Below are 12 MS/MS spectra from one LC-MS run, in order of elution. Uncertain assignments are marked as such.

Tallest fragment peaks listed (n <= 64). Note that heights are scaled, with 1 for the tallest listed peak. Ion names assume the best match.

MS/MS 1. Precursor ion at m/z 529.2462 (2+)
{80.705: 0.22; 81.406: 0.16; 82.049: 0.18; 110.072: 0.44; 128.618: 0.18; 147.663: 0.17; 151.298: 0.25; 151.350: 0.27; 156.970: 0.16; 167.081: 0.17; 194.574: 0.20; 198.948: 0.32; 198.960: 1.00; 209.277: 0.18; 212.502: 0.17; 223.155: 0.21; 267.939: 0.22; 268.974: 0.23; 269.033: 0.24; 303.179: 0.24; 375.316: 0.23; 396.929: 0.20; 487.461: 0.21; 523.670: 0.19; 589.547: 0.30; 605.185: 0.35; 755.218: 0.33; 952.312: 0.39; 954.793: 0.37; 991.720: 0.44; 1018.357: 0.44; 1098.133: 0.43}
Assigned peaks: no assignments
Best hit: unidentified

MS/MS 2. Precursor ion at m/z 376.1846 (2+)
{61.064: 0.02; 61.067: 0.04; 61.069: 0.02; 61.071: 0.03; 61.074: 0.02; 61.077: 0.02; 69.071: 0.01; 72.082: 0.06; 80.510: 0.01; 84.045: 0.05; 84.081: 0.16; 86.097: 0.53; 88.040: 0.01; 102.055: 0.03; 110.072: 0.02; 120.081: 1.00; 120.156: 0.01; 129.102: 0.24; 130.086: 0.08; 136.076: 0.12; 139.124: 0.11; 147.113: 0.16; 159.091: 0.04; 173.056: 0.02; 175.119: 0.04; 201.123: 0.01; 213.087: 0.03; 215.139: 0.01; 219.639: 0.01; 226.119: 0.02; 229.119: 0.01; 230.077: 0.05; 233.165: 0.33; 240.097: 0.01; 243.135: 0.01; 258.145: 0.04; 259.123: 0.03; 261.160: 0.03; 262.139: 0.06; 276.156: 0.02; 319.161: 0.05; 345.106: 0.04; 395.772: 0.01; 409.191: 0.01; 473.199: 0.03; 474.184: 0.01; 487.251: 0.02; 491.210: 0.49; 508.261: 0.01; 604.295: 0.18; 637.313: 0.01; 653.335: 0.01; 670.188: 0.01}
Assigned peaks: immonium K-NH3 at 84.081, immonium L/I at 86.097, immonium D at 88.040, immonium F at 120.081, y1-H2O at 129.102, y1-NH3 at 130.086, y1 at 147.113, int. DG at 173.056, int. LD-CO at 201.123, int. LD at 229.119, int. DGG at 230.077, a2 at 233.165, b2 at 261.160, y2 at 262.139, y3 at 319.161, int. DGGD at 345.106, y5-H2O at 473.199, y5-NH3 at 474.184, y5 at 491.210, y6 at 604.295
Best hit: FLDGGDK
Certainty: 85%
PTMs: none
Cleavages seen: 5 of 6
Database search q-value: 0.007
Residues the ladder does not order: D3-G4

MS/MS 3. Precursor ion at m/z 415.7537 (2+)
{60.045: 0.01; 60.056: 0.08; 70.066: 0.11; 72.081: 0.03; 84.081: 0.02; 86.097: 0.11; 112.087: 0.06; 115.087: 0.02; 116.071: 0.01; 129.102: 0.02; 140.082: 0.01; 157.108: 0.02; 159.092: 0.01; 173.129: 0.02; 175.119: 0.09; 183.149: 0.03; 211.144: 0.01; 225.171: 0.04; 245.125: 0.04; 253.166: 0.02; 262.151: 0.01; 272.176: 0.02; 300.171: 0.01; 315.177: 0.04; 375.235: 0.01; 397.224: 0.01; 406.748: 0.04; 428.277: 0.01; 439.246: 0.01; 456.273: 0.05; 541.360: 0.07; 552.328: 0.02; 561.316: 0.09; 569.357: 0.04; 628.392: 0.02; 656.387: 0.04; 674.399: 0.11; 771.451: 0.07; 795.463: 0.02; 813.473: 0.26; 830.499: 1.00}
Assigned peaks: immonium S at 60.045, immonium K-NH3 at 84.081, immonium L/I at 86.097, immonium R-NH3 at 112.087, y1-H2O at 157.108, y1 at 175.119, y2-NH3 at 245.125, y2 at 262.151, a3 at 272.176, b3 at 300.171, y3 at 375.235, precursor-H2O²⁺ at 406.748, a4 at 428.277, b4-NH3 at 439.246, b4 at 456.273, a5 at 541.360, b5-NH3 at 552.328, b5 at 569.357, a6 at 628.392, b6 at 656.387, precursor at 830.499
Best hit: NGKRLSR
Certainty: 65%

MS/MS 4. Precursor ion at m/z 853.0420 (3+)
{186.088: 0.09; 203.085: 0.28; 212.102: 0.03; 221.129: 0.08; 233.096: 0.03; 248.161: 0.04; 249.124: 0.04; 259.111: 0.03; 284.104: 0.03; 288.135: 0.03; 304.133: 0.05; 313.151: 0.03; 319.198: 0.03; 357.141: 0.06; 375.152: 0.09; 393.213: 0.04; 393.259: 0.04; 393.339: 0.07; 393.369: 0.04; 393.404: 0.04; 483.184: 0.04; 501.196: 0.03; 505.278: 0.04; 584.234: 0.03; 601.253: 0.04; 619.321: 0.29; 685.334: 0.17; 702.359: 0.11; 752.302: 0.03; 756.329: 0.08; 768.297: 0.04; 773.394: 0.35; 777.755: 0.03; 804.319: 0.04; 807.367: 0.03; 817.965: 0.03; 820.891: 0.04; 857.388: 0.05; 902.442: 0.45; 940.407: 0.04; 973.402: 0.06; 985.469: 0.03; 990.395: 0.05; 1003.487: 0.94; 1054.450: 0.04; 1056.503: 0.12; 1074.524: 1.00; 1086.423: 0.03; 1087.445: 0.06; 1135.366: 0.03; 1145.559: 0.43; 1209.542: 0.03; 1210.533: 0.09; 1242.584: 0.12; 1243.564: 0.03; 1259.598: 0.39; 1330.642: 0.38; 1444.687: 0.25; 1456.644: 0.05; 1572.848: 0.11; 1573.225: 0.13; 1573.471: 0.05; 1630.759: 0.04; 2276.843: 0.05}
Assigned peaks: no assignments
Best hit: not identified

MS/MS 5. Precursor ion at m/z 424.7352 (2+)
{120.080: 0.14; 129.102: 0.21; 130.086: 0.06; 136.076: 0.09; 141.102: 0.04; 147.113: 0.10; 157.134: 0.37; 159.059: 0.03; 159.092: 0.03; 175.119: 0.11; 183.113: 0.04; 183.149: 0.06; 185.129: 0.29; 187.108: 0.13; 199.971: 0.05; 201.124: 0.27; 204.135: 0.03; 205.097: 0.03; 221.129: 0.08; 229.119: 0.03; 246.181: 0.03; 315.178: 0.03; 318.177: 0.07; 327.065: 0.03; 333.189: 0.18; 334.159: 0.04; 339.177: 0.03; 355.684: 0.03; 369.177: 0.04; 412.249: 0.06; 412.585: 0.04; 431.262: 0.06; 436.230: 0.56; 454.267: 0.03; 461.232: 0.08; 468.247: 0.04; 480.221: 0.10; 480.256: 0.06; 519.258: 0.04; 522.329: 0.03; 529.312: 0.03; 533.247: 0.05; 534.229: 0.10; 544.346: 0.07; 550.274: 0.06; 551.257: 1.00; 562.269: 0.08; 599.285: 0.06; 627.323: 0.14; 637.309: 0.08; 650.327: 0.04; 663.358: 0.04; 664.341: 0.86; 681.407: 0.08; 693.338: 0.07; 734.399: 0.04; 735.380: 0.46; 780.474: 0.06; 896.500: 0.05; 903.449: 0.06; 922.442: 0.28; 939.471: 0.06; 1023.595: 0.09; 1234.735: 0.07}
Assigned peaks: no assignments
Best hit: no confident match

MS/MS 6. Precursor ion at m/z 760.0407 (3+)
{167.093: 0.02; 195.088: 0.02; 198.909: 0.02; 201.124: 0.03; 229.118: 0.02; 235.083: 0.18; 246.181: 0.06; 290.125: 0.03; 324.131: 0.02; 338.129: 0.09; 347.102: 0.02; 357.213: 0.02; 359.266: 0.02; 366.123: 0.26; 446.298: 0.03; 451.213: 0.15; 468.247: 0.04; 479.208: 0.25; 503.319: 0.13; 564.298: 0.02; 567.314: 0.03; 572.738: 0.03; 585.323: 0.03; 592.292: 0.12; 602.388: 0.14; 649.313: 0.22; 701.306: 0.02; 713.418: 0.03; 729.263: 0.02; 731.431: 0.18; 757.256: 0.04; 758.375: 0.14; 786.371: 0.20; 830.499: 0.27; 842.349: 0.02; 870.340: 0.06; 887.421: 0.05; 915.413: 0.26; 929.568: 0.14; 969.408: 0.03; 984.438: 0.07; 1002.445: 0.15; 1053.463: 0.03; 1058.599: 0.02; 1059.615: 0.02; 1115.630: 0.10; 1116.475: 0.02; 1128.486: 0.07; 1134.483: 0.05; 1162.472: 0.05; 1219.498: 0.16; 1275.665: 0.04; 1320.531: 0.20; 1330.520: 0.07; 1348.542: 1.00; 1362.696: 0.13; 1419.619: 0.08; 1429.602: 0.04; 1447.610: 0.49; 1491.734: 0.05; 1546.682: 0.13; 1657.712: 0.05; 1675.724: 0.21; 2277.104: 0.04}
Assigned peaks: no assignments
Best hit: not identified

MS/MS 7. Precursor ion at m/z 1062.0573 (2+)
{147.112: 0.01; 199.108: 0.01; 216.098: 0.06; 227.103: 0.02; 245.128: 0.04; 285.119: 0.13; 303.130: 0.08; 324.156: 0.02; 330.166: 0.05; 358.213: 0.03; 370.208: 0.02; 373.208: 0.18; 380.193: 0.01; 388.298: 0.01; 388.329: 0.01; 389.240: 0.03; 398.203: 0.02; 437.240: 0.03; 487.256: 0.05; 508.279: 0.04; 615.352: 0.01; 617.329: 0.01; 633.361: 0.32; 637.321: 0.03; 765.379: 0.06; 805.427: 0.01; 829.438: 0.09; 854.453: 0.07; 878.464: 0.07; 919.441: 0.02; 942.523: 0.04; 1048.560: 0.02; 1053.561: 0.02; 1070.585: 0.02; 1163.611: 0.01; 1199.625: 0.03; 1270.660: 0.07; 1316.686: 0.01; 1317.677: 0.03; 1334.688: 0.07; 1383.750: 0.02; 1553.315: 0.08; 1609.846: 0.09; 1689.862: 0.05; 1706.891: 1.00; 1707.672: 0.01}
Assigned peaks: no assignments
Best hit: no peptide assigned
Several fragments fit a peptide of similar m/z: TNSLPPELAEQIGLNATPEK, 2+, precursor 1061.56. Ions: y1 at 147.112, b2 at 216.098, b3 at 303.130, y3 at 373.208, y8 at 829.438, y9 at 942.523, y10 at 1070.585, y11 at 1199.625, y12 at 1270.660, y13 at 1383.750, y15 at 1609.846, y16 at 1706.891

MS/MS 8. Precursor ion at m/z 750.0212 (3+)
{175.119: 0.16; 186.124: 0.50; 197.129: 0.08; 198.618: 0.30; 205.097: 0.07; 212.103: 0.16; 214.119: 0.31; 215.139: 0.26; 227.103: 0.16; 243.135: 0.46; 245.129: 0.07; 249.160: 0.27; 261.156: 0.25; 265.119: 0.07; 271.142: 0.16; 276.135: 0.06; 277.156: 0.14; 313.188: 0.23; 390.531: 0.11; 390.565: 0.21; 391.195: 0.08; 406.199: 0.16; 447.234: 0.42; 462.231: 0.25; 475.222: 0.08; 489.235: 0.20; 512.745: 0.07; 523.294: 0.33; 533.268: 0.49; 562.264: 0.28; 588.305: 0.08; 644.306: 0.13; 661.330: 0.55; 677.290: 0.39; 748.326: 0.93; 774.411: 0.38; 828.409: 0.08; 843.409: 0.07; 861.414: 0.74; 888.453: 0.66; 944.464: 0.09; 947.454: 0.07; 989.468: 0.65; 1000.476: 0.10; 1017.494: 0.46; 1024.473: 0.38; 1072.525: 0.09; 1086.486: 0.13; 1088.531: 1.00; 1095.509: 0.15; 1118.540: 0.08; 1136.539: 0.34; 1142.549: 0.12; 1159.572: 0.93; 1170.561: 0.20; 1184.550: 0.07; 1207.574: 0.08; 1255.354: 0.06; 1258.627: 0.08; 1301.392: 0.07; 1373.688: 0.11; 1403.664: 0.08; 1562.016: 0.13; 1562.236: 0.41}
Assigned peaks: no assignments
Best hit: none found
Several fragments fit a peptide of similar m/z: LEYTVIGVNVAAENLQAAESR, 3+, precursor 749.73. Ions: y1 at 175.119, b2 at 243.135, y3 at 391.195, b3 at 406.199, y4 at 462.231, y5 at 533.268, y6 at 661.330, y7 at 774.411, y8 at 888.453, y9 at 1017.494, y10 at 1088.531, y11 at 1159.572

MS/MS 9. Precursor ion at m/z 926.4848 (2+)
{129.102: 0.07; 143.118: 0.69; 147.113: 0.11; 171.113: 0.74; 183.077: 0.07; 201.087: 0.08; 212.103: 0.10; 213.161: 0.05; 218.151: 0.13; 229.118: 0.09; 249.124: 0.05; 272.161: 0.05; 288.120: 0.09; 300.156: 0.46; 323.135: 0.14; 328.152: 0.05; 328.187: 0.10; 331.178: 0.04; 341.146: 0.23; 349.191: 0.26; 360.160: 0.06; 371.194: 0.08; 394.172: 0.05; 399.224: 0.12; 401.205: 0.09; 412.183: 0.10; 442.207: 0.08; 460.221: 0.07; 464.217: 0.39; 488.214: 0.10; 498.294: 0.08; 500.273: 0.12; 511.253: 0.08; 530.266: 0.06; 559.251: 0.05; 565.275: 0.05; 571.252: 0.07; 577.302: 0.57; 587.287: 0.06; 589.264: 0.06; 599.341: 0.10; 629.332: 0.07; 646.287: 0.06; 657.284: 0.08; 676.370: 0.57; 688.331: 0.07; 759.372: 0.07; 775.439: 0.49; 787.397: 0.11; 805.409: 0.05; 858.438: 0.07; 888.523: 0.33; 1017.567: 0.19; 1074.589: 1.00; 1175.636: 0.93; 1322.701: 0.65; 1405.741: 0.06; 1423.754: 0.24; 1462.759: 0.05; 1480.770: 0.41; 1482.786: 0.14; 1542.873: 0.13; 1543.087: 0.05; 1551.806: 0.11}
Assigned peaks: no assignments
Best hit: no confident match

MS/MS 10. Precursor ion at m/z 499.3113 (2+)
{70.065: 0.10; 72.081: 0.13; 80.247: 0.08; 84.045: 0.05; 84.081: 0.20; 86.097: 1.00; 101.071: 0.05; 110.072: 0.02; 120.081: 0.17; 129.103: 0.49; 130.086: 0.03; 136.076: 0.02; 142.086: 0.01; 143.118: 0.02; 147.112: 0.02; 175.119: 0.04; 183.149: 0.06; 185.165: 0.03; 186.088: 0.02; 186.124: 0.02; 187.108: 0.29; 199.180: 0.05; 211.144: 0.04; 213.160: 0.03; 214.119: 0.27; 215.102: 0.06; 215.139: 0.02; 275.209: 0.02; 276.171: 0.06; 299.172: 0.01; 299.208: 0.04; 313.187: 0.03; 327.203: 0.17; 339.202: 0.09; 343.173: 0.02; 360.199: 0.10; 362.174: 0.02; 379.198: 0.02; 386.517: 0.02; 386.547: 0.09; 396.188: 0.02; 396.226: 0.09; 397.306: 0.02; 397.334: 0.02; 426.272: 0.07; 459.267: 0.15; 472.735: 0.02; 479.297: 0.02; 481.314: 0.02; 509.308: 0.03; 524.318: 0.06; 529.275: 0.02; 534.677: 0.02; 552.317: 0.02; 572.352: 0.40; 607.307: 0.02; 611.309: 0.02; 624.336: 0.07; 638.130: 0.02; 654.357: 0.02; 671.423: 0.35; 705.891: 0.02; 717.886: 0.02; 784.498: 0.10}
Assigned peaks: no assignments
Best hit: no reliable match

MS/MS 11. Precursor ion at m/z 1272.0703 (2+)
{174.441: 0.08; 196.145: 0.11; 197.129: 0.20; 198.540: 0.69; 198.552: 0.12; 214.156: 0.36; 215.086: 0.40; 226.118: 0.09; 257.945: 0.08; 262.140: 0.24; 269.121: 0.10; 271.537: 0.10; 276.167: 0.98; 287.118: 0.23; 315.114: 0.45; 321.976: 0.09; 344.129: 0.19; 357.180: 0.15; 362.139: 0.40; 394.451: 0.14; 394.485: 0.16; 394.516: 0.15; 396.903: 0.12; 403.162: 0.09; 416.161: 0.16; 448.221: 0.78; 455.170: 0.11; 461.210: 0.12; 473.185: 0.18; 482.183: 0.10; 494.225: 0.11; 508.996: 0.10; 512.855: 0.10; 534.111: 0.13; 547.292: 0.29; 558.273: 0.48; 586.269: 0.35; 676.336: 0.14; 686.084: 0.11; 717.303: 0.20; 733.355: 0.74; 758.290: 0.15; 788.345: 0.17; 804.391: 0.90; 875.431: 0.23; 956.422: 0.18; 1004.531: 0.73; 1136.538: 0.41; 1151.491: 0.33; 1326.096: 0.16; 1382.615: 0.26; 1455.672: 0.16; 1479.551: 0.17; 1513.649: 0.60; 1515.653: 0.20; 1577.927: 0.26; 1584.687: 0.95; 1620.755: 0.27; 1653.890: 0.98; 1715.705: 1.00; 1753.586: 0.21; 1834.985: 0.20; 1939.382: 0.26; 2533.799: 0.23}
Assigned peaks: no assignments
Best hit: unassigned

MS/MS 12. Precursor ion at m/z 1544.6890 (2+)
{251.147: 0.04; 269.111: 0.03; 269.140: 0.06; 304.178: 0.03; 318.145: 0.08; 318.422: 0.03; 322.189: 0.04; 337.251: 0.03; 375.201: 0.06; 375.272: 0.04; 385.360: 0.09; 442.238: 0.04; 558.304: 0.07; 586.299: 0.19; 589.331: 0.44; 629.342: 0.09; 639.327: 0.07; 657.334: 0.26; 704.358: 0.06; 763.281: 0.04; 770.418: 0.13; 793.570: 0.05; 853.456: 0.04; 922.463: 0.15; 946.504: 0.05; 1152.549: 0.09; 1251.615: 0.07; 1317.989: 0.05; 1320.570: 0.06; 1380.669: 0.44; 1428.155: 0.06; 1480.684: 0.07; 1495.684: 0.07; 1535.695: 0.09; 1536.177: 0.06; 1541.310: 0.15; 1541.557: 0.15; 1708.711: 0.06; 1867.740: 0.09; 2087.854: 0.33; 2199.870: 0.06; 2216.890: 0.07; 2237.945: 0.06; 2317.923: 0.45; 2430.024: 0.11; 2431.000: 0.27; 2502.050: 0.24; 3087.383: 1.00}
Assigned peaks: no assignments
Best hit: no reliable match

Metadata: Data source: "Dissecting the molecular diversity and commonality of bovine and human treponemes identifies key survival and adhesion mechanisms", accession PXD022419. Sample conditions: organism: Treponema phagedenis; material: cell pellet. Digestion was done with trypsin. The mass spectrometer was Q Exactive.